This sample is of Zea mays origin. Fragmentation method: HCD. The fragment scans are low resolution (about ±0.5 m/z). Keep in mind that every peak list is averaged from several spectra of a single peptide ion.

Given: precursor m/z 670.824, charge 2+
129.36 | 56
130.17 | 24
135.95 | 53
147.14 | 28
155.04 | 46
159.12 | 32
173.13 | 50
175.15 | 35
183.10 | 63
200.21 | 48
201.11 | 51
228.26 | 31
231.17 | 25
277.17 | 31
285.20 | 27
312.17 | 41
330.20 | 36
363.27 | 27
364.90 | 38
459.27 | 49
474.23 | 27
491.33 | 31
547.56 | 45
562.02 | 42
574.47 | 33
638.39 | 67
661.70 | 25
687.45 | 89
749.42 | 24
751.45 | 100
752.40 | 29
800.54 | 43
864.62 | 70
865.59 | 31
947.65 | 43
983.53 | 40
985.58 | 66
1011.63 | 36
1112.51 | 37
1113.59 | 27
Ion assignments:
147.14,y1
363.27,y3
491.33,y4
638.39,y5
751.45,y6
864.62,y7
1011.63,y8
201.11,b2
330.20,b3
474.23,y4-17
183.10,b2-18
312.17,b3-18
459.27,b4-18
173.13,a2
661.70,parent-18^2
752.40,y6 isotope
865.59,y7 isotope
Putative IDs:
- EAEFLLM[Oxidation]QSEK (confidence 0.99)
Mods: oxidation on M7; Elemental formula: C58H93N13O21S; Calculated mass: 1339.6330 Da; Intensity explained: 45%; Bond coverage: 8 of 10